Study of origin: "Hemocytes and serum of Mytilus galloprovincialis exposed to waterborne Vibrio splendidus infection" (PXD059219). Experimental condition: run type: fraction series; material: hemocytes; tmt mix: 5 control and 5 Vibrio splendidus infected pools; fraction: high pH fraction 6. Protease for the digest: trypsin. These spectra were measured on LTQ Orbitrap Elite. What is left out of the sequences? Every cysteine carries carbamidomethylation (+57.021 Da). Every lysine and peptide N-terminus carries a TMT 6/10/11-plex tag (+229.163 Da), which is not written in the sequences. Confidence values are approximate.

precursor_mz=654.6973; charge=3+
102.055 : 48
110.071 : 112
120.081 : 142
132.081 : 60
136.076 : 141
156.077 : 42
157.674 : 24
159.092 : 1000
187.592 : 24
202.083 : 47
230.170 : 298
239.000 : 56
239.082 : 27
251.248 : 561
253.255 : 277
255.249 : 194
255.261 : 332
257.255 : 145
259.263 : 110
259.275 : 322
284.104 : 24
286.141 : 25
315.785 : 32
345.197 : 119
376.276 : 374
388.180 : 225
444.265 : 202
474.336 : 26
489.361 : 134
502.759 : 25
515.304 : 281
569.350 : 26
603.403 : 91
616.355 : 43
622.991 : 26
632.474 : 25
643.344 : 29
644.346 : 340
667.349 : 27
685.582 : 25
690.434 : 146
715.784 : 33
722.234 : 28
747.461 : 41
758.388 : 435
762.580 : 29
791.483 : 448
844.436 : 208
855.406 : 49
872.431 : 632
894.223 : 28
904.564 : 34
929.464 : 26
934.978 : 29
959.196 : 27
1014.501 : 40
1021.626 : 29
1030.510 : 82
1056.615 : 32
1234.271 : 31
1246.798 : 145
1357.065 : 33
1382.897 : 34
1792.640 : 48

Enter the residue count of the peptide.
Number of residues: 13.

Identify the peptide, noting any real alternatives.
DVAENNWITSNLK
Conf.: 0.99
Alternative assignments: none in contention

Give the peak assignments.
y1 = 376.276 | y2 = 489.361 | y3 = 603.403 | y4 = 690.434 | y5 = 791.483 | y6 = 904.564 | b1 = 345.197 | b2 = 444.265 | b3 = 515.304 | b4 = 644.346 | b5 = 758.388 | b6 = 872.431 | b6-NH3 = 855.406 | a4 = 616.355 | a6 = 844.436 | internal SN = 202.083 | imm. E = 102.055 | imm. W = 159.092 | cleaved tag = 230.170

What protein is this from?
C-type lectin domain-containing protein (MGAL_10B066371, A0A8B6DQ42), residues 88 to 100.

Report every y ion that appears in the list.
y1, y2, y3, y4, y5 and y6.

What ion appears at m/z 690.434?
m/z 690.434, ion y4, the last 4 residues (SNLK), charge 1+.

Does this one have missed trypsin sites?
Missed cleavages: none.